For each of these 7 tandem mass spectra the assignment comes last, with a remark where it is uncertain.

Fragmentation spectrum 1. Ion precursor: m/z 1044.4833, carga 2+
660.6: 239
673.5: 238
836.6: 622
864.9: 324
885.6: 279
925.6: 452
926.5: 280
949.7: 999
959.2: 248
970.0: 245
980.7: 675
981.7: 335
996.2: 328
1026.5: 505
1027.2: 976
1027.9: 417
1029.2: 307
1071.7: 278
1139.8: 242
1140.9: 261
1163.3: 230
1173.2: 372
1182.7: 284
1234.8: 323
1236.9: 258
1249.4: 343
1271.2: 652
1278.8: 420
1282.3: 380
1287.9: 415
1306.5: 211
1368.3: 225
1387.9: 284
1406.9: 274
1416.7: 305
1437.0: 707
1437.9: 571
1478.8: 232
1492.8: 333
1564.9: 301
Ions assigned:
mz,ion
836.6,y8
949.7,y9
1278.8,y12
1437.0,y14
1564.9,y15
925.6,b8
1026.5,b9
1139.8,b10
1234.8,b11-H2O
926.5,b8 iso1
1437.9,y14 iso1
Likeliest peptide: FSW(+31.99)AQGTDTILADEM(+15.99)GLGK (confidence 35%)

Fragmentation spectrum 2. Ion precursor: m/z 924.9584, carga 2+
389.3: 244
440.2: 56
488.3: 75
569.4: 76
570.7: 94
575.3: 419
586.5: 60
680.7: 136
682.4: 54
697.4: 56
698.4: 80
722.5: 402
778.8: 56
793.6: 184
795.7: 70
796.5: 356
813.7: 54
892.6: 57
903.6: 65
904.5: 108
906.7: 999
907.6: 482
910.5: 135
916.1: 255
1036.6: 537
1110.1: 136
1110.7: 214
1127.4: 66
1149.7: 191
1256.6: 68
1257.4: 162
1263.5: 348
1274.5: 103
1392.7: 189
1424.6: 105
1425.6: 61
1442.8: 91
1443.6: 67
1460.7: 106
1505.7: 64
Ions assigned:
mz,ion
389.3,y3
488.3,y4
575.3,y5
722.5,y6
793.6,y7
1036.6,y9
1149.7,y10
1263.5,y11
1392.7,y12
1505.7,y13
586.5,b5
1127.4,b10
1274.5,b11
1460.7,b13
903.6,y8-H2O
904.5,y8-NH3
440.2,b4-NH3
569.4,b5-NH3
682.4,b6-H2O
796.5,b7-NH3
910.5,b8-H2O
1110.7,b10-NH3
1256.6,b11-H2O
1442.8,b13-H2O
916.1,p-H2O++
Likeliest peptide: QTNLENLDQAFSVAE(+14.02)R (confidence 85%)
Mass error: +0.5 ppm
Residues whose order the peaks leave open: Q1-N3, D8-Q9, A14-R16

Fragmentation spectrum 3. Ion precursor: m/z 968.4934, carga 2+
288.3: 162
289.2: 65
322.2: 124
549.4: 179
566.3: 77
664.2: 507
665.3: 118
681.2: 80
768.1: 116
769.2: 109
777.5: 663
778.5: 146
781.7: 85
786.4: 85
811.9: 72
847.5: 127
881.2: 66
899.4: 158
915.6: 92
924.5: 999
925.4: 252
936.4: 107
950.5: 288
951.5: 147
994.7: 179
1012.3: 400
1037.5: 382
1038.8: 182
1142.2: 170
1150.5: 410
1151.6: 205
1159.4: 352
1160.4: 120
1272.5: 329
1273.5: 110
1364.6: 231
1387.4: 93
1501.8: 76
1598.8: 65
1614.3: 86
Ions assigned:
mz,ion
322.2,y2
549.4,y4
664.2,y5
777.5,y6
924.5,y7
1037.5,y8
1150.5,y9
1364.6,y11
786.4,b7
899.4,b8
1012.3,b9
1159.4,b10
1272.5,b11
1387.4,b12
1501.8,b13
768.1,b7-H2O
881.2,b8-H2O
665.3,y5 iso1
778.5,y6 iso1
925.4,y7 iso1
1151.6,y9 iso1
1160.4,b10 iso1
1273.5,b11 iso1
Likeliest peptide: DQE(+14.02)GQDVLLFIDNIFR (confidence 65%) / D(+14.02)QEGQDVLLFIDNIFR (confidence 20%)

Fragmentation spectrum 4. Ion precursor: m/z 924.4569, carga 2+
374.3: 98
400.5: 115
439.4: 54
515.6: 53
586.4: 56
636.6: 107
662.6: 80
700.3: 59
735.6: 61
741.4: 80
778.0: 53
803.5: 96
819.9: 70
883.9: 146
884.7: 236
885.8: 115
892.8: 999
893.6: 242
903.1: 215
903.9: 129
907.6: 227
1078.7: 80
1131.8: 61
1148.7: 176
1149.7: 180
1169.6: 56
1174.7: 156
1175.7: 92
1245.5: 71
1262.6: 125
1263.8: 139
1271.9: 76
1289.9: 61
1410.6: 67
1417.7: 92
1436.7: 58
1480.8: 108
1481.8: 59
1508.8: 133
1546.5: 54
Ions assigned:
mz,ion
374.3,y3
636.6,y5
735.6,y6
1148.7,y10
1262.6,y11
1480.8,y13
439.4,b4
586.4,b5
700.3,b6
1481.8,y13 iso1
Likeliest peptide: (+26.02)-NQVAM(+15.99)NPTNTVFDAKR (confidence 30%)

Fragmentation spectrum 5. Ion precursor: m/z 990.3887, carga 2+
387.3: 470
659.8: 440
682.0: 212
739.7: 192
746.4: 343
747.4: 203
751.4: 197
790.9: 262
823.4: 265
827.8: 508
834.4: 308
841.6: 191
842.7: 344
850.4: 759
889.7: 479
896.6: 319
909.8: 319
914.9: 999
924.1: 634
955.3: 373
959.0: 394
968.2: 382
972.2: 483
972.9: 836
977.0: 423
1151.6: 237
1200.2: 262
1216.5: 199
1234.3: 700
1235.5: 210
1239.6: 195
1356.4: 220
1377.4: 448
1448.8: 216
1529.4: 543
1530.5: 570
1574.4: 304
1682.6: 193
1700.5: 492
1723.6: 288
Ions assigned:
mz,ion
1234.3,y11
1377.4,y12
387.3,b3
746.4,b6
1529.4,b13
850.4,b15++
924.1,b16++
1216.5,y11-H2O
1682.6,b15-NH3
747.4,b6 iso1
1530.5,b13 iso1
Likeliest peptide: KEESEE(+14.02)SDDDM(+15.99)GFGLFD (confidence 15%) / KEESE(+14.02)ESDDDM(+15.99)GFGLFD (confidence 10%) / KE(+14.02)ESEESDDDM(+15.99)GFGLFD (confidence 5%) / KEE(+14.02)SEESDDDM(+15.99)GFGLFD (confidence 5%)

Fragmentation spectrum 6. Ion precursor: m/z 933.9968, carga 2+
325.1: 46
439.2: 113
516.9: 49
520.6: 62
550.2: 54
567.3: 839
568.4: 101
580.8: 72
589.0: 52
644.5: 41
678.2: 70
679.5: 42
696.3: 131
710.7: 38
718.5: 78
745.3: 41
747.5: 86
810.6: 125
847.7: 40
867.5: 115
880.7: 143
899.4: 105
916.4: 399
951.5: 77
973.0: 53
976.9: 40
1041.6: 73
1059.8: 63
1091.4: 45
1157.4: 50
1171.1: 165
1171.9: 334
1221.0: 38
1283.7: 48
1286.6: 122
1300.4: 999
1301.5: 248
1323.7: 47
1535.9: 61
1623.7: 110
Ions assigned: no assignments
Likeliest peptide: no reliable match

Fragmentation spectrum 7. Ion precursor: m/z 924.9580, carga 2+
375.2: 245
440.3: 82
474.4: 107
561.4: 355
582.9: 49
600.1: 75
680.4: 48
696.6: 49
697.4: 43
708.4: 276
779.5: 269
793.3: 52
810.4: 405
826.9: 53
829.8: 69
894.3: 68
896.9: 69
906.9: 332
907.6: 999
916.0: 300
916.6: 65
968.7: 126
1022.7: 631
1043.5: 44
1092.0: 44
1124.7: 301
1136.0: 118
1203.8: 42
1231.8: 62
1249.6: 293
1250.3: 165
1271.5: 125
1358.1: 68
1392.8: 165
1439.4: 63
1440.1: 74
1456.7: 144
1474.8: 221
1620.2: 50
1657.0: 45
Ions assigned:
mz,ion
375.2,y3
474.4,y4
561.4,y5
708.4,y6
779.5,y7
907.6,y8
1022.7,y9
1249.6,y11
1392.8,y12
1474.8,b13
1231.8,y11-H2O
440.3,b4-NH3
696.6,b6-H2O
1124.7,b10-NH3
1271.5,b11-NH3
1456.7,b13-H2O
1657.0,b15-H2O
810.4,b7-NH3 or y14++
916.0,p-H2O++
Likeliest peptide: QTNLE(+14.02)NLDQAFSVAER (confidence 90%)
Mass error: +0.0 ppm
Residues whose order the peaks leave open: Q1-L4, N6-L7, A14-R16

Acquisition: The origin of the sample is Homo sapiens. The study asks how the paralogous pseudokinases NRBP1 and NRBP2 regulate LINE1 retrotransposition. Endogenous NRBP1/2 was immunoprecipitated from MCF-7 cells with an antibody recognising both proteins and compared with a normal rabbit IgG control, in three replicates, to define the interactome. Peptides were generated by digestion with trypsin. Fragment masses are of low resolution, good to about 0.5 m/z.